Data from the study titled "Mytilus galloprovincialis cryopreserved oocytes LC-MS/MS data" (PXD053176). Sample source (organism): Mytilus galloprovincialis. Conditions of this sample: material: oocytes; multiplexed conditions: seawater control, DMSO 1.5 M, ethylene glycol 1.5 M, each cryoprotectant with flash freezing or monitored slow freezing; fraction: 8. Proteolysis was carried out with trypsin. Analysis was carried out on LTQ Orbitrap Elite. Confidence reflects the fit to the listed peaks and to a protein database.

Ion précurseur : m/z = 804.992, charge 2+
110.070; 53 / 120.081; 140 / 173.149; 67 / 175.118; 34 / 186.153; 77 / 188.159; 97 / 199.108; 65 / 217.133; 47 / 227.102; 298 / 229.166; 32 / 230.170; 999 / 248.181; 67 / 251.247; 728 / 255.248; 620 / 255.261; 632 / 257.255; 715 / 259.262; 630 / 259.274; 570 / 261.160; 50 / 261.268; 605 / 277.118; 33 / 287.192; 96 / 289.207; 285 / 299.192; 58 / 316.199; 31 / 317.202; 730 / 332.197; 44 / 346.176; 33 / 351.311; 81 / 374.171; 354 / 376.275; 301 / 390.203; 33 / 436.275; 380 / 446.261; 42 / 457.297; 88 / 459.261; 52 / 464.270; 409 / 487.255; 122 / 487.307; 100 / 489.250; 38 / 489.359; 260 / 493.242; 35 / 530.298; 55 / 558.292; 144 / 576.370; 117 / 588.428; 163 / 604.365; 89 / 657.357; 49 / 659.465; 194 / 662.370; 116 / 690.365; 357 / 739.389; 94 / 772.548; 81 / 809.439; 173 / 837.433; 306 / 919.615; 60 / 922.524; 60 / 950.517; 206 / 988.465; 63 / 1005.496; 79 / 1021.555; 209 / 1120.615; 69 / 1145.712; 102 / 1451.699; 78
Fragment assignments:
120.08 immonium F
230.17 intact tag
289.21 a1
317.20 b1
332.20 int. FLA
374.17 int. FPE
376.28 y1
390.20 int. EFL
436.28 a2
446.26 b2-18
464.27 b2
487.26 int. PEFL
489.36 y2
558.29 int. PEFLA
588.43 y3
657.36 int. PEFLAV
659.47 y4
662.37 a4
690.37 b4
772.55 y5
809.44 a5
837.43 b5
919.62 y6
922.52 a6
950.52 b6
1021.56 b7
1120.62 b8
1145.71 y8
Candidate sequences:
1. [+229.1629]-SFPEFLAVIK[+229.1629] (confidence 0.99)
Modifications: a TMT 6/10/11-plex tag on the N-terminus and a TMT 6/10/11-plex tag on K10
Chemical formula: C73[13C]8H127N13[15N]2O18
Monoisotopic mass: 1607.9693 Da
Intensity explained: 49%
Bonds covered: 8 of 9